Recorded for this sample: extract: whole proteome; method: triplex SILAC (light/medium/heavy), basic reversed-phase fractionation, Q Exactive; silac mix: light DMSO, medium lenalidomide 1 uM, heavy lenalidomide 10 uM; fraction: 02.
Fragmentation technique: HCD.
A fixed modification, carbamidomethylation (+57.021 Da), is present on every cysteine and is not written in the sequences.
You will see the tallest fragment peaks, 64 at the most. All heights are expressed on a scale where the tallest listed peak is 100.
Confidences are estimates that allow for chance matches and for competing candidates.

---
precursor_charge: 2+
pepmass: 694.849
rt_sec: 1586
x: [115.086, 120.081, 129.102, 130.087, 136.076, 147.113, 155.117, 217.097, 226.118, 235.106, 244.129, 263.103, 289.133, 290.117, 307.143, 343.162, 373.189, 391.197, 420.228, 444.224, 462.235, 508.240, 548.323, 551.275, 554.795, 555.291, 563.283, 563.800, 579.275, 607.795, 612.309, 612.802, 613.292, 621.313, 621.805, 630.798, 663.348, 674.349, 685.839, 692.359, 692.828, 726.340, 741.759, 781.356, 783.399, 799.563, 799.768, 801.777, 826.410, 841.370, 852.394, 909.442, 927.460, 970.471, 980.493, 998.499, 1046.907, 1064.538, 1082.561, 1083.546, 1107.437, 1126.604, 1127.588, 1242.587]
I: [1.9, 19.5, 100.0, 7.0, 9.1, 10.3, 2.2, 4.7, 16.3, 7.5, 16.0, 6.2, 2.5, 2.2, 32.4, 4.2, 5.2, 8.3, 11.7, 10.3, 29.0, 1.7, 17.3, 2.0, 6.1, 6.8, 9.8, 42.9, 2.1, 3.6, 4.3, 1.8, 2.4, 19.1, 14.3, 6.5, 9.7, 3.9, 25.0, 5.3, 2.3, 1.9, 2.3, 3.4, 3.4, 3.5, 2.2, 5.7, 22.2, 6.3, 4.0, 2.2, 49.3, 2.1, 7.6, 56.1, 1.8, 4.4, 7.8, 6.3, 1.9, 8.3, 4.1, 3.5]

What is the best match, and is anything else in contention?
FDKATYDKLCK
Conf.: 99%
Alternatives: nothing close

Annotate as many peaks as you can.
120.081 is imm. F, 129.102 is y1-H2O, 130.087 is y1-NH3, 136.076 is imm. Y, 147.113 is y1, 235.106 is a2, 244.129 is internal-DK, 263.103 is b2, 289.133 is y2-H2O, 290.117 is y2-NH3, 307.143 is y2, 373.189 is b3-H2O, 391.197 is b3, 420.228 is y3, 444.224 is b4-H2O, 462.235 is b4, 508.240 is internal-TYDK, 548.323 is y4, 554.795 is y9-H2O^2, 555.291 is y9-NH3^2, 563.283 is b5, 563.800 is y9^2, 612.309 is y10-H2O^2, 612.802 is y10-NH3^2, 621.313 is y10^2, 663.348 is y5, 685.839 is parent-H2O^2, 726.340 is b6, 826.410 is y6, 841.370 is b7, 909.442 is y7-H2O, 927.460 is y7, 980.493 is y8-H2O, 998.499 is y8, 1064.538 is b9-H2O, 1082.561 is b9, 1126.604 is y9, 1242.587 is b10

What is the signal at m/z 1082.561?
What appears at m/z 1082.561 is b9, namely the first 9 residues (FDKATYDKL), charge 1+.